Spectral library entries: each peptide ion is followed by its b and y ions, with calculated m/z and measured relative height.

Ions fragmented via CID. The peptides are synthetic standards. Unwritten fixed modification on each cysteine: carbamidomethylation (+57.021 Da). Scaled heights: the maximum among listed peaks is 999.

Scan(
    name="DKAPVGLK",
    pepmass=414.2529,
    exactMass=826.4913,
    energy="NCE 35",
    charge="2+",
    mz=[147.113, 206.613, 244.129, 256.147, 257.173, 260.197, 292.692, 315.166, 317.218, 341.200, 356.739, 511.287, 513.340, 568.309, 584.377, 681.393, 712.472],
    int=[102, 3, 256, 18, 26, 25, 14, 270, 79, 34, 914, 64, 829, 26, 999, 108, 3],
    ion=["y(1)", "b(4)^2+", "b(2)", "b(5)^2+", "y(5)^2+", "y(2)", "y(6)^2+", "b(3)", "y(3)", "b(7)^2+", "y(7)^2+", "b(5)", "y(5)", "b(6)", "y(6)", "b(7)", "y(7)"]
)

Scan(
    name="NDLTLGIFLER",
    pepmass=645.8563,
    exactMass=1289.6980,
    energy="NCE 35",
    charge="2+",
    mz=[230.077, 304.162, 339.203, 343.161, 417.246, 424.255, 444.209, 474.779, 531.321, 557.293, 564.314, 588.835, 614.314, 677.398, 727.398, 734.420, 847.504, 874.467, 948.551, 987.551, 1061.635, 1116.594, 1176.662],
    int=[79, 104, 1, 284, 168, 4, 267, 3, 59, 169, 661, 19, 100, 168, 226, 999, 534, 80, 544, 76, 144, 45, 2],
    ion=["b(2)", "y(2)", "y(5)^2+", "b(3)", "y(3)", "y(7)^2+", "b(4)", "y(8)^2+", "y(9)^2+", "b(5)", "y(4)", "y(10)^2+", "b(6)", "y(5)", "b(7)", "y(6)", "y(7)", "b(8)", "y(8)", "b(9)", "y(9)", "b(10)", "y(10)"]
)

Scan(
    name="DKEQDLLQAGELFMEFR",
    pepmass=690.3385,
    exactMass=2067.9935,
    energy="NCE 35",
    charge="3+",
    mz=[226.119, 244.129, 251.119, 291.639, 322.187, 365.173, 365.174, 373.172, 421.715, 421.716, 451.230, 485.746, 486.236, 501.230, 514.747, 521.264, 549.775, 550.266, 582.270, 614.295, 614.296, 616.257, 670.837, 670.838, 727.379, 729.339, 729.341, 744.372, 784.893, 809.893, 842.423, 842.425, 848.922, 874.414, 947.948, 970.484, 971.466, 977.491, 1028.487, 1041.521, 1098.543, 1099.524, 1227.583, 1227.585, 1340.667, 1340.669, 1487.738],
    int=[6, 27, 2, 2, 213, 32, 32, 16, 123, 123, 287, 109, 109, 68, 37, 186, 47, 136, 563, 601, 601, 69, 999, 999, 74, 983, 983, 510, 20, 346, 420, 420, 15, 366, 190, 101, 126, 2, 216, 53, 35, 124, 78, 78, 17, 17, 1],
    ion=["y(3)^2+", "b(2)", "b(4)^2+", "y(4)^2+", "y(2)", "y(5)^2+", "b(6)^2+", "b(3)", "y(6)^2+", "b(7)^2+", "y(3)", "b(8)^2+", "y(7)^2+", "b(4)", "y(8)^2+", "b(9)^2+", "b(10)^2+", "y(9)^2+", "y(4)", "y(10)^2+", "b(11)^2+", "b(5)", "y(11)^2+", "b(12)^2+", "y(12)^2+", "y(5)", "b(6)", "b(13)^2+", "y(13)^2+", "b(14)^2+", "y(6)", "b(7)", "y(14)^2+", "b(15)^2+", "b(16)^2+", "b(8)", "y(7)", "y(16)^2+", "y(8)", "b(9)", "b(10)", "y(9)", "y(10)", "b(11)", "y(11)", "b(12)", "b(13)"]
)

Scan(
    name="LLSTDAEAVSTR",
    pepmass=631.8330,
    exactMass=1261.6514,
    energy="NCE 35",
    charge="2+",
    mz=[227.175, 276.167, 314.207, 363.199, 367.196, 415.255, 462.267, 475.233, 518.749, 530.282, 533.304, 575.291, 601.319, 662.347, 730.362, 733.384, 801.399, 848.411, 900.467, 949.458, 987.499, 1036.491, 1088.547, 1149.575],
    int=[166, 56, 66, 540, 1, 15, 191, 7, 122, 122, 227, 59, 75, 224, 70, 250, 86, 204, 273, 186, 45, 999, 8, 12],
    ion=["b(2)", "y(2)", "b(3)", "y(3)", "y(7)^2+", "b(4)", "y(4)", "y(9)^2+", "y(10)^2+", "b(5)", "y(5)", "y(11)^2+", "b(6)", "y(6)", "b(7)", "y(7)", "b(8)", "y(8)", "b(9)", "y(9)", "b(10)", "y(10)", "b(11)", "y(11)"]
)

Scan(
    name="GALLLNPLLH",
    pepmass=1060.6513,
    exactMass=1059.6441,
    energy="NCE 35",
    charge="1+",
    mz=[355.234, 382.245, 468.318, 479.298, 582.361, 593.341, 679.414, 706.425, 792.498, 819.509, 905.582, 932.593],
    int=[31, 10, 63, 668, 57, 197, 243, 120, 657, 87, 999, 81],
    ion=["b(4)", "y(3)", "b(5)", "y(4)", "b(6)", "y(5)", "b(7)", "y(6)", "b(8)", "y(7)", "b(9)", "y(8)"]
)

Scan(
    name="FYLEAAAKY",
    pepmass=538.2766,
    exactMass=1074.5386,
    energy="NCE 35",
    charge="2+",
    mz=[182.081, 262.147, 310.176, 311.139, 381.213, 383.211, 424.223, 447.740, 452.250, 464.742, 523.287, 553.266, 624.303, 652.330, 695.340, 765.414, 766.377, 894.472, 928.477],
    int=[351, 1, 175, 477, 107, 32, 140, 428, 136, 16, 212, 99, 107, 328, 179, 999, 870, 793, 32],
    ion=["y(1)", "y(5)^2+", "y(2)", "b(2)", "y(3)", "y(7)^2+", "b(3)", "b(8)^2+", "y(4)", "y(8)^2+", "y(5)", "b(4)", "b(5)", "y(6)", "b(6)", "y(7)", "b(7)", "b(8)", "y(8)"]
)

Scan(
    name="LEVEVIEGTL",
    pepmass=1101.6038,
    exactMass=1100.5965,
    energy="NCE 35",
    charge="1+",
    mz=[342.202, 419.214, 471.245, 532.298, 570.313, 631.366, 683.397, 760.409, 812.440, 859.477, 869.461, 970.509, 988.520],
    int=[41, 8, 80, 82, 251, 42, 390, 32, 421, 29, 268, 999, 11],
    ion=["b(3)", "y(4)", "b(4)", "y(5)", "b(5)", "y(6)", "b(6)", "y(7)", "b(7)", "y(8)", "b(8)", "b(9)", "y(9)"]
)

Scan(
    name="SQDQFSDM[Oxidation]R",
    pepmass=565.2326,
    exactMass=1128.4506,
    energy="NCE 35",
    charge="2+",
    mz=[175.119, 216.098, 322.154, 331.125, 400.174, 437.181, 457.687, 459.183, 521.717, 524.213, 606.252, 671.282, 693.284, 799.340, 808.311, 914.367, 955.346],
    int=[23, 304, 262, 155, 10, 170, 37, 155, 43, 662, 226, 566, 48, 255, 148, 999, 26],
    ion=["y(1)", "b(2)", "y(2)", "b(3)", "y(6)^2+", "y(3)", "y(7)^2+", "b(4)", "y(8)^2+", "y(4)", "b(5)", "y(5)", "b(6)", "y(6)", "b(7)", "y(7)", "b(8)"]
)

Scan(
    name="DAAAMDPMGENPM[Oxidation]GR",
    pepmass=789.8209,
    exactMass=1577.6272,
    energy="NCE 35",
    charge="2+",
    mz=[232.140, 258.108, 329.146, 379.176, 454.192, 460.186, 476.229, 502.718, 560.232, 575.213, 590.271, 625.752, 661.270, 672.266, 696.789, 719.314, 732.307, 776.336, 803.306, 860.328, 907.376, 989.370, 1004.429, 1103.413, 1119.456, 1200.466, 1250.496, 1321.533, 1347.501, 1404.523],
    int=[4, 120, 164, 9, 6, 141, 276, 112, 38, 314, 363, 75, 215, 27, 217, 124, 45, 225, 113, 56, 39, 285, 999, 233, 579, 8, 207, 27, 22, 17],
    ion=["y(2)", "b(3)", "b(4)", "y(3)", "y(8)^2+", "b(5)", "y(4)", "y(9)^2+", "y(10)^2+", "b(6)", "y(5)", "y(11)^2+", "y(12)^2+", "b(7)", "y(13)^2+", "y(6)", "y(14)^2+", "y(7)", "b(8)", "b(9)", "y(8)", "b(10)", "y(9)", "b(11)", "y(10)", "b(12)", "y(11)", "y(12)", "b(13)", "b(14)"]
)